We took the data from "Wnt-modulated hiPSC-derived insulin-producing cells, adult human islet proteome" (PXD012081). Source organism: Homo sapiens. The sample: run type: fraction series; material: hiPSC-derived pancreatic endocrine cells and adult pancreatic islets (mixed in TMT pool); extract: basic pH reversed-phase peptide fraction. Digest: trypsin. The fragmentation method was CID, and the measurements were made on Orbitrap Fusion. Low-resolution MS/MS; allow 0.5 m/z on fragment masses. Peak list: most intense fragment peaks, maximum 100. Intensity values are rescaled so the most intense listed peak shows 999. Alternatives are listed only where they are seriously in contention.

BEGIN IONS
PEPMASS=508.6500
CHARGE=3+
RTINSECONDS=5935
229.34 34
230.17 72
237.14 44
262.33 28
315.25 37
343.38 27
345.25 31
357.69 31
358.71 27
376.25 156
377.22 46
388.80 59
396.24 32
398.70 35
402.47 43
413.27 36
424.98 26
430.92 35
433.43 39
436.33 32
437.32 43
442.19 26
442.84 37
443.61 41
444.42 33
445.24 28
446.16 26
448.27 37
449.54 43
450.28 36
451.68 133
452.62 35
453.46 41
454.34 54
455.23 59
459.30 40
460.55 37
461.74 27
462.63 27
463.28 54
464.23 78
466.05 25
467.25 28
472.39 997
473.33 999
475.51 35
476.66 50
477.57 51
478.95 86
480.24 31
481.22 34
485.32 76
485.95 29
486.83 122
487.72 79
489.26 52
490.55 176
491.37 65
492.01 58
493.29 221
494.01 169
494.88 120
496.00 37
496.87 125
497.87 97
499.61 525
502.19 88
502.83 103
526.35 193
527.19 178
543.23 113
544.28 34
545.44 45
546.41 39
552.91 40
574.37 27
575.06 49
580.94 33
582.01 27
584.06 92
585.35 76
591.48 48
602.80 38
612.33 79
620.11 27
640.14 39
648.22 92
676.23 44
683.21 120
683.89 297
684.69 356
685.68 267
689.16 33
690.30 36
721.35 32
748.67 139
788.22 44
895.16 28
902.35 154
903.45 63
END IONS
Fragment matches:
376.25: y1 +K[TMT6plex]
473.33: y2 +P
343.38: b1 +[TMT6plex]-L
472.39: b2 +E
585.35: b3 +L
748.67: b4 +Y
526.35: b6++ +FR
502.83: prec-H2O+++
377.22: y1 iso1
Rank 1: [TMT6plex]-LELYFRPK[TMT6plex]
Confidence in the match: 0.99
PTMs: a TMT 6/10/11-plex tag on the N-terminus and a TMT 6/10/11-plex tag on K8
Precursor mass error: +0.3 ppm
Matched intensity: 30%
Cleavages seen: 6 of 7
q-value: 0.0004
Protein's organism: Homo sapiens
Neutral mass: 1522.928 Da
Residues whose order the peaks leave open: F5-R6